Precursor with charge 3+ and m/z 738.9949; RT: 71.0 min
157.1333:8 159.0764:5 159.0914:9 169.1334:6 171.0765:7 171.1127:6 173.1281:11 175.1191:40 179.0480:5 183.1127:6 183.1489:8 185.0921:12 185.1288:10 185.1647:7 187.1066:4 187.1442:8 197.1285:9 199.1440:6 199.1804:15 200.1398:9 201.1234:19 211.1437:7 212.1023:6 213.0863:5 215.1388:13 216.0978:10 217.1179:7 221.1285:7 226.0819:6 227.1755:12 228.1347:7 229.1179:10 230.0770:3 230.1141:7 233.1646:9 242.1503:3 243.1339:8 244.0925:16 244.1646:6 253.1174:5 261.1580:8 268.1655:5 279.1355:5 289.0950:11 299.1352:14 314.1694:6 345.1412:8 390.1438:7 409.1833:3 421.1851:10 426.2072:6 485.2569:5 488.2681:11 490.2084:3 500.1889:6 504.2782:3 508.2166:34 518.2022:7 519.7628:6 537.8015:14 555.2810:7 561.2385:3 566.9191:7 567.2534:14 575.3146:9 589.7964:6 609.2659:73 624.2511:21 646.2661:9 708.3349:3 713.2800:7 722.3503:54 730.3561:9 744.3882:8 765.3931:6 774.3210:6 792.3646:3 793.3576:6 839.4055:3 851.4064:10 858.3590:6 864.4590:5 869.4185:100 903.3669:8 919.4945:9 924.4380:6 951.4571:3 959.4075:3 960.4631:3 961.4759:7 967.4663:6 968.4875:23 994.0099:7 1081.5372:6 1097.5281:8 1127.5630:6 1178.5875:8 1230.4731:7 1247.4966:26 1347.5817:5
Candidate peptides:
* AGC(+57.02)TGAQQETNEVFLTSMDR (99%)
Chemical formula: C89H143N27O35S2
Monoisotopic mass: 2213.9681 Da
Mass error: -2.4 ppm
Bonds covered: 14 of 19
Protein match: Uncharacterized protein (GL50803_0015445, D3KH10)
Order taken from the database: A1-C3, G5-A6, T10-N11, M18-D19
Annotation: 159.0764 is internal TG | 175.1191 is y1 | 187.1442 is internal LT-CO | 197.1285 is internal LT-H2O | 201.1234 is internal EV-CO | 212.1023 is internal TGA-H2O | 215.1388 is internal LT | 216.0978 is internal TN | 226.0819 is internal NE-H2O | 229.1179 is internal EV | 230.1141 is internal TGA | 233.1646 is internal FL-CO | 244.0925 is internal NE | 261.1580 is internal FL | 289.0950 is b3 | 345.1412 is internal ETN | 390.1438 is b4 | 421.1851 is y3 | 426.2072 is y7-H2O^2 | 490.2084 is y4-H2O | 500.1889 is b6-H2O | 508.2166 is y4 | 518.2022 is b6 | 609.2659 is y5 | 646.2661 is b7 | 722.3503 is y6 | 774.3210 is b8 | 851.4064 is y7-H2O | 869.4185 is y7 | 903.3669 is b9 | 951.4571 is y8-NH3 | 968.4875 is y8 | 1097.5281 is y9 | 1230.4731 is b12-NH3 | 1247.4966 is b12

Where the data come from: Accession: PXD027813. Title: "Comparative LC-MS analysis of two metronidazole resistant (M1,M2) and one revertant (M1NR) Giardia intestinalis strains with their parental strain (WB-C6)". The sample was prepared from Giardia lamblia ATCC 50803. Sample conditions: material: trophozoite cells; medium: TYI-S-33; strain: WB-C6; genotype: parental, metronidazole sensitive. Protease used: trypsin. Mass spectrometer: Q Exactive Plus. Fragmentation method: HCD.